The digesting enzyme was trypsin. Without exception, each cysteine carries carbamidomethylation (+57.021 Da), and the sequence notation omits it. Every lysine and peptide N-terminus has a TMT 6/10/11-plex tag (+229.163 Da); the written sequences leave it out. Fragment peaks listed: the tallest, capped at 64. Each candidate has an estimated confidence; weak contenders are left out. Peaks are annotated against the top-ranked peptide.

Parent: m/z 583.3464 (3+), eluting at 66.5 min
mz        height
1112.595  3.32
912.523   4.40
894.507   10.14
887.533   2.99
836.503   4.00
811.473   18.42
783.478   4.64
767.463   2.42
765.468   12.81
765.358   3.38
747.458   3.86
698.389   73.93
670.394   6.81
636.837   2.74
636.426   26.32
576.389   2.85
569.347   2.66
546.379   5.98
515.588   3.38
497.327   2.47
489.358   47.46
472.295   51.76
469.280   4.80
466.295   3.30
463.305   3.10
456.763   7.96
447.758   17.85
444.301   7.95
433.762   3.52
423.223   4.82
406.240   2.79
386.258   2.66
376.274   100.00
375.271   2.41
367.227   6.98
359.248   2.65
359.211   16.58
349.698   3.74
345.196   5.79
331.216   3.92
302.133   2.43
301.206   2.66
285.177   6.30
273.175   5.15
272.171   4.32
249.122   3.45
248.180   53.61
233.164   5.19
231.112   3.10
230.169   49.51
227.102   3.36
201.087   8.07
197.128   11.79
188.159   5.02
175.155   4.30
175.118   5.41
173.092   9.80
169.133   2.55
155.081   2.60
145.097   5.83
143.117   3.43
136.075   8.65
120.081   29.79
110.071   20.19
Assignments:
immonium F 120.081
int. TA-28 145.097
int. TA-18 155.081
int. TA 173.092
int. AE 201.087
int. PE 227.102
whole tag 230.169
int. TAE 302.133
a1 331.216
b1 359.211
y1-17 359.248
y1 376.274
a2 444.301
y6^2 469.280
b2 472.295
y2 489.358
b3 569.347
y3 636.426
a4 670.394
b4 698.389
y4-18 747.458
y4 765.468
a5 783.478
b5 811.473
y5 836.503
b6-18 894.507
b6 912.523
b8 1112.595
Best hit: ELPELTAEFIK - 99%
Modifications: only the fixed ones; Error: +0.0 ppm; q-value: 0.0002; Neutral mass: 1747.017 Da; Residues the ladder does not order: none